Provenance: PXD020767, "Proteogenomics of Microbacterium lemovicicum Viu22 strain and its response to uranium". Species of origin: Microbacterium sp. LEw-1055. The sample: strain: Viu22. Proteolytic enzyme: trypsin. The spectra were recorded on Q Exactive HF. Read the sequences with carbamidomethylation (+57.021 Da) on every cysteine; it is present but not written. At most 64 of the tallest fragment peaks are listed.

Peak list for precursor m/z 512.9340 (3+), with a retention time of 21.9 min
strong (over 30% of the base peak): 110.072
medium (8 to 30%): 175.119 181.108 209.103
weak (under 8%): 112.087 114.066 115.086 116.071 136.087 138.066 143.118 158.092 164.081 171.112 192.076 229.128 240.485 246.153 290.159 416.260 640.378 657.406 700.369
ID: HAVDDADRQIAVAR (0.90)
Mods: none
Theoretical neutral mass: 1535.7805 Da
Precursor mass error: -0.2 ppm
Backbone bonds with an ion: 6 of 13
Residues the ladder does not order: V3-R8, Q9-I10, A11-V12
Peak identities: imm. H (110.072), imm. R-NH3 (112.087), int. AV-CO (143.118), y(1)-NH3+ (158.092), int. AV (171.112), y(1)+ (175.119), a(2)+ (181.108), b(2)+ (209.103), y(2)-NH3+ (229.128), y(2)+ (246.153), b(3)-H2O+ (290.159), y(4)+ (416.260), y(6)-NH3+ (640.378), y(6)+ (657.406), y(13)++ (700.369)